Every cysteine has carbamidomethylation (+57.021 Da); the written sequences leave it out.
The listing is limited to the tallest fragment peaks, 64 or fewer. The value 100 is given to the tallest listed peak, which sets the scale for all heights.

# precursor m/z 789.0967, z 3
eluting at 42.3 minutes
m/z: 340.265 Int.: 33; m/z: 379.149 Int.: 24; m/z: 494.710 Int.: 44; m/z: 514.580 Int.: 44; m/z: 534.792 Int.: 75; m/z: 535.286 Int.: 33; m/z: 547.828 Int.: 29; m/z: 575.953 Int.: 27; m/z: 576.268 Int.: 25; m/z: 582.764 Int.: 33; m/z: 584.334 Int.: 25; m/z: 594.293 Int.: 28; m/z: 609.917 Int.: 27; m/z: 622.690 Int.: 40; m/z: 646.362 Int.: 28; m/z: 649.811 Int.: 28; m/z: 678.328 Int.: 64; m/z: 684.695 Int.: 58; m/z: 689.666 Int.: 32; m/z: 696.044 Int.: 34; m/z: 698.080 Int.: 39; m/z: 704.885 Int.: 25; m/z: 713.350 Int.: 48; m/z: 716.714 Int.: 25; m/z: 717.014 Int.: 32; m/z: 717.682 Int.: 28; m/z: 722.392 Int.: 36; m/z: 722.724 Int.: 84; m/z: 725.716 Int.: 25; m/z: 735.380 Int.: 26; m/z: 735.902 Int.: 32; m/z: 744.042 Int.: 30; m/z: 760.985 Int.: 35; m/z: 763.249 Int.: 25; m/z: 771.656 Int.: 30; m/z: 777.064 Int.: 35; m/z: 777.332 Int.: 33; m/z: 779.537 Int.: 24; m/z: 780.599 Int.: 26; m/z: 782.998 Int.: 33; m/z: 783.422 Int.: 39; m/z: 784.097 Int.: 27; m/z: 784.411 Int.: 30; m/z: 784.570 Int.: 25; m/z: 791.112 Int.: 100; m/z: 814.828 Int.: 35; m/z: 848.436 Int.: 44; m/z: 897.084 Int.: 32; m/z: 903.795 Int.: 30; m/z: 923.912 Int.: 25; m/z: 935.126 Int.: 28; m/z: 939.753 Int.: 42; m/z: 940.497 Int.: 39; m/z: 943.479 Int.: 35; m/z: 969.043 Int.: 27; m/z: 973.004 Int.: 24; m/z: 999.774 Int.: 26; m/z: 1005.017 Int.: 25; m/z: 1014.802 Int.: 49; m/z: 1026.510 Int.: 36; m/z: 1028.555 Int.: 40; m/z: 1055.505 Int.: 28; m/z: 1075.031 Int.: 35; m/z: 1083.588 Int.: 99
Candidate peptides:
#1 SILDKINLIGDDKGGLYLFDR (confidence 90%)
Error: -0.3 ppm; Bonds covered: 8 of 20; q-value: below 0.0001; Protein: Ferritin (ftnA_1, A0A1G5C9Q7); Residues the ladder does not order: S1-L3, K5-I6, N7-I9, G14-L16, Y17-R21
Peak annotations:
m/z 534.792: y9^2
m/z 649.811: y11^2
m/z 678.328: y12^2
m/z 684.695: y18^3
m/z 704.885: b13-17^2
m/z 713.350: y5
m/z 783.422: prec-17^3
m/z 848.436: y15^2
m/z 940.497: y8
m/z 969.043: y17^2

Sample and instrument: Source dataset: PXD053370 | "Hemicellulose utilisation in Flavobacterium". Species: Flavobacterium sp. F52. Sample details: material: whole cells; medium: minimal A medium with glucose. Digest: trypsin. MS/MS acquired on Orbitrap Fusion.